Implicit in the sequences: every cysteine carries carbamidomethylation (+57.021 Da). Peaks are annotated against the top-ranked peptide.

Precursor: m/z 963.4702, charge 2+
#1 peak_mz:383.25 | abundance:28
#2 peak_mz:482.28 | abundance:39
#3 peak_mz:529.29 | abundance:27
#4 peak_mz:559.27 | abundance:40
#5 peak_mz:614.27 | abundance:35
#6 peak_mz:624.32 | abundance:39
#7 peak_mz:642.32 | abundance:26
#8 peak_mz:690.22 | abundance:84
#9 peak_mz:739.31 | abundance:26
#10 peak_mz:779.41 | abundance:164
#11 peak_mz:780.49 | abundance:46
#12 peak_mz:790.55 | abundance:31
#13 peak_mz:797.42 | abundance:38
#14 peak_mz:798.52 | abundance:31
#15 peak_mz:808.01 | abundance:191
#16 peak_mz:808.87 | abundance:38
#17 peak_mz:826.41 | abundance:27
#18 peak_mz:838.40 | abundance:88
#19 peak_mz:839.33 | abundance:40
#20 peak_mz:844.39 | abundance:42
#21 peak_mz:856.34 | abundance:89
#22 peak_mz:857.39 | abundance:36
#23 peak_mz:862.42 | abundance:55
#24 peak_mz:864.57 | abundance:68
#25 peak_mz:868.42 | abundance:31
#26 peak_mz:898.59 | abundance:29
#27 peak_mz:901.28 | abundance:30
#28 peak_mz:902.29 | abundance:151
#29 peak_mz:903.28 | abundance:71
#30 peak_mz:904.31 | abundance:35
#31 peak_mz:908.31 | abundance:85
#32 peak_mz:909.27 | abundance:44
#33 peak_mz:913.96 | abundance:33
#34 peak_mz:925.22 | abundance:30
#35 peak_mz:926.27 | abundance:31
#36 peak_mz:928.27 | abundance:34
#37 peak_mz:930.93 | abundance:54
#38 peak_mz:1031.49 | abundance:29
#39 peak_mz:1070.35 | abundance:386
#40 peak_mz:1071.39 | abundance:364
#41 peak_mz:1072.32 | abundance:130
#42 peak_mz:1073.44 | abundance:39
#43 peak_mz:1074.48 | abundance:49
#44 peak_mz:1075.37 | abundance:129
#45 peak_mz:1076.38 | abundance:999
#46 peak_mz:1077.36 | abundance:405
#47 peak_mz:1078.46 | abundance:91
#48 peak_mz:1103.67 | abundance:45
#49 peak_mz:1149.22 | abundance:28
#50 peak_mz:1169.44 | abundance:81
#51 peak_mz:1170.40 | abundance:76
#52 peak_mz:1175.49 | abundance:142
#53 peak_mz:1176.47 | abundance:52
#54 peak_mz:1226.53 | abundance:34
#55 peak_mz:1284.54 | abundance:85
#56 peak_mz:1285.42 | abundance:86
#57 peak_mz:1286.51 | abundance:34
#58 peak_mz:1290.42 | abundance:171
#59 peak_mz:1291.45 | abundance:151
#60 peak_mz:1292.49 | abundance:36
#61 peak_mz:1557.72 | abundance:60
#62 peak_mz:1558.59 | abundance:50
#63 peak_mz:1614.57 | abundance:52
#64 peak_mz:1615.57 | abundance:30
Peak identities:
y5	559.27
y6 +M	690.22
y8 +PD	902.29
y10 +PA	1070.35
y11 +V	1169.44
y12 +D	1284.54
b6	529.29
b7 +I	642.32
b9 +DV	856.34
b7-H2O	624.32
b8-H2O	739.31
b9-H2O	838.40
a7	614.27
b9-H2O 13C	839.33
b9 13C	857.39
y8 13C	903.28
y11 13C	1170.40
y12 13C	1285.42
Match: GFIGPGIDVPAPDMSTGER(+10)
Confidence: 90%
Modifications: a heavy SILAC label on R19; Formula: C77[13C]6H130N18[15N]4O28S; Error: +1.6 ppm; Share of listed intensity explained: 25%; Cleavages seen: 7 of 18; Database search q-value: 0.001; Species: Homo sapiens; Stretches of unproven order: G1-G6, P10-A11, P12-D13, S15-R19

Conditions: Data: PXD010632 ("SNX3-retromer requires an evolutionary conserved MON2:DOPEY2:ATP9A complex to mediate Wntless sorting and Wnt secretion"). Organism of origin: Homo sapiens. Protein cleavage by trypsin. The fragmentation method was CID, and the measurements were made on LTQ Orbitrap Velos. The fragment scans are low resolution (about ±0.5 m/z).